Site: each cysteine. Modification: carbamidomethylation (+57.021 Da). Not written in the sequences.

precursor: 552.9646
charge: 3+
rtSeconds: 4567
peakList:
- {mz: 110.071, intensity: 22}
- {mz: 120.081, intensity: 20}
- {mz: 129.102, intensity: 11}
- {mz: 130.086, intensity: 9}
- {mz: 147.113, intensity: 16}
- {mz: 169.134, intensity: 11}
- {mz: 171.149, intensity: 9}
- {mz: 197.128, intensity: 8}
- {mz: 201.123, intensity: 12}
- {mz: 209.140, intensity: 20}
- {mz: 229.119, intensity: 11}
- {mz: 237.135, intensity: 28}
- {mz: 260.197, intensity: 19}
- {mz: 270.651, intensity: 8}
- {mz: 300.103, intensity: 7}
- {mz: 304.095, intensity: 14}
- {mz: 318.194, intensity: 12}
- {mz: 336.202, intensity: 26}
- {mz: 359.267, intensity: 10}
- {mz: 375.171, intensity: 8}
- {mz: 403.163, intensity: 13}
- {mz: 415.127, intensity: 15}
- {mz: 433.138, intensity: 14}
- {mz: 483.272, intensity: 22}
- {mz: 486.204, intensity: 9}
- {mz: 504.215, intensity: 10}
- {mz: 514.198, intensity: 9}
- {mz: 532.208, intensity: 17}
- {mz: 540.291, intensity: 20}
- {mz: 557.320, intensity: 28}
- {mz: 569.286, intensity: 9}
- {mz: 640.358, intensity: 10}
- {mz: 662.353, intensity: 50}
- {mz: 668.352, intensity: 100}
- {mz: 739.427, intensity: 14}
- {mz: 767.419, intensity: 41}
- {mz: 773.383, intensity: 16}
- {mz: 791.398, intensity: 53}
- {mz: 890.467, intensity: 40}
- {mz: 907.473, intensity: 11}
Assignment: HVVFGQVVEGMDVIK
Confidence in the match: 99%
PTMs: none | Elemental formula: C75H121N19O21S | Observed mass: 1655.872 Da
Peak labels: y1 at 147.113 | y2 at 260.197 | y3 at 359.267 | y6 at 662.353 | y7 at 791.398 | y8 at 890.467 | b2 at 237.135 | b3 at 336.202 | b4 at 483.272 | b5 at 540.291 | b5++ at 270.651 | b6 at 668.352 | b7 at 767.419 | y1-H2O at 129.102 | y1-NH3 at 130.086 | y7-H2O at 773.383 | b3-H2O at 318.194 | a2 at 209.140 | a6 at 640.358 | a7 at 739.427 | int VE-CO at 201.123 | int VE at 229.119 | int GMD at 304.095 | int GMDV at 403.163 | int EGMD at 433.138 | imm H at 110.071 | imm F at 120.081

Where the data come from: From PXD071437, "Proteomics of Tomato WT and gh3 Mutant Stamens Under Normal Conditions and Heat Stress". Sample source (organism): Solanum lycopersicum. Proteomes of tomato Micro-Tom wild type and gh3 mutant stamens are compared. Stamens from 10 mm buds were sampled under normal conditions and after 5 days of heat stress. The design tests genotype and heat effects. Recorded for this sample: strain: Micro-Tom; material: stamens from 10 mm floral buds. Enzyme used for proteolysis: trypsin. MS/MS acquired on Q Exactive.